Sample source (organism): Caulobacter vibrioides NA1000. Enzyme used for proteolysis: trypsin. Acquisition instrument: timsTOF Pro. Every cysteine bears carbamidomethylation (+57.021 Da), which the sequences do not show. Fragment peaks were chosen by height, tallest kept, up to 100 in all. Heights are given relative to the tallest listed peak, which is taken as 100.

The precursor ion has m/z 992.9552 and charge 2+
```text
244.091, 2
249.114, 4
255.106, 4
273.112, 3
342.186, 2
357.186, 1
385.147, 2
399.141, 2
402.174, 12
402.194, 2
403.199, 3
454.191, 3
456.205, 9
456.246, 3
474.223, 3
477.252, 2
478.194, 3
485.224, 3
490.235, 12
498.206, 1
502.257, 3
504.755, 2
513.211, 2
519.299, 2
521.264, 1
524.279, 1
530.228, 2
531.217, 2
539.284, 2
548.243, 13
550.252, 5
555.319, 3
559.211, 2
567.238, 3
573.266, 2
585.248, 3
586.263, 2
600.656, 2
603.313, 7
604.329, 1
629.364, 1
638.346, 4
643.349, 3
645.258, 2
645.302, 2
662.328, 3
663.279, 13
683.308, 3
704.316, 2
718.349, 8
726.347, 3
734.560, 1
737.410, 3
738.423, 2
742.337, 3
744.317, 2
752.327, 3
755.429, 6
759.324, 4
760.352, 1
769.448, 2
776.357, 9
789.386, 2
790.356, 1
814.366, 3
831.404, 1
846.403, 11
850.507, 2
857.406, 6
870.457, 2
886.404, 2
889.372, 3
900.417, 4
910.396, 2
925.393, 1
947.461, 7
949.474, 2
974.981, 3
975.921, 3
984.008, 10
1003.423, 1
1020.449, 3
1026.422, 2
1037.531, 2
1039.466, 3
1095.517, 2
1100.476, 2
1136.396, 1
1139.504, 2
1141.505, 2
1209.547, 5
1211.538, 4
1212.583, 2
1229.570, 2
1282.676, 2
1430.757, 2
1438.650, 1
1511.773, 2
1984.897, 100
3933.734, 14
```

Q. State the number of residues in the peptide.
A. 18 residues.

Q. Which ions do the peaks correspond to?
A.
403.20,y3
490.24,y4
603.31,y5
718.35,y6
789.39,y7
846.40,y8
947.46,y9
474.22,y9++
1209.55,y11
900.42,y16++
548.24,b5
663.28,b6
776.36,b7
1139.50,b10
255.11,b3-H2O
402.17,b4-H2O
530.23,b5-H2O
531.22,b5-NH3
645.26,b6-H2O
759.32,b7-NH3
1020.45,b9-H2O
1984.90,precursor
244.09,GAD internal
478.19,SFQD internal

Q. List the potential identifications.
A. NASFQDIDFTGADISNNR (secure)

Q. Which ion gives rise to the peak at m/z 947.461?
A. The ion at m/z 947.461 is y9, corresponding to the last 9 residues (TGADISNNR), charge 1+.

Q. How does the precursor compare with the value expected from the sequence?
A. Since the calculated m/z is 992.9534, the error works out to +1.8 ppm.